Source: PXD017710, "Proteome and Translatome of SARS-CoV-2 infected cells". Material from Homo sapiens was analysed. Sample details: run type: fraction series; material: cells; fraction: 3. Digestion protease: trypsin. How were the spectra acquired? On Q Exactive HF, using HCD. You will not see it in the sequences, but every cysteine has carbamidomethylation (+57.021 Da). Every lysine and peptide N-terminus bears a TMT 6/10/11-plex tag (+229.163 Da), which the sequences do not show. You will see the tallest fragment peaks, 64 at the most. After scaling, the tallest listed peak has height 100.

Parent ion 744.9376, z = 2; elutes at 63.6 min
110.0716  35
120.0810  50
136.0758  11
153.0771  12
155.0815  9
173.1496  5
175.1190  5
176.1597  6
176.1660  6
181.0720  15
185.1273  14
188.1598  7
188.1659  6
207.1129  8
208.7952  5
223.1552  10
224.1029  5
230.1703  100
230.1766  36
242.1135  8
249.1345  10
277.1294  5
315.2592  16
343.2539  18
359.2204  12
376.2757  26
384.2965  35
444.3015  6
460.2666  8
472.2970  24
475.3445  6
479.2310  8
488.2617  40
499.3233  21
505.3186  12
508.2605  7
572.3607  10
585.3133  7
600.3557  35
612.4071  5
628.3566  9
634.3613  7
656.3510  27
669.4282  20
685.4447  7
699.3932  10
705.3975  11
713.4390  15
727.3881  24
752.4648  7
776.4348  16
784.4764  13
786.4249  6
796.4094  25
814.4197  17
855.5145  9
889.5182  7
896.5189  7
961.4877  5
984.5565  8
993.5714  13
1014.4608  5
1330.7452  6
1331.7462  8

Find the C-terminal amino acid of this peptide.
It is lysine (K).

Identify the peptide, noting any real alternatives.
LEQIAAEQ[Deamidated]K (99%)

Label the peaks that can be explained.
- cleaved tag, 230.1703
- a_1, 315.2592
- b_1, 343.2539
- y_1, 376.2757
- a_2, 444.3015
- b_2, 472.2970
- y_2, 505.3186
- a_3, 572.3607
- b_3, 600.3557
- y_3, 634.3613
- a_4, 685.4447
- y_4, 705.3975
- b_4, 713.4390
- y_5, 776.4348
- b_5, 784.4764
- b_6, 855.5145
- y_6, 889.5182
- b_7, 984.5565

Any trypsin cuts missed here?
None.

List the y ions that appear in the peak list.
y1, y2, y3, y4, y5 and y6.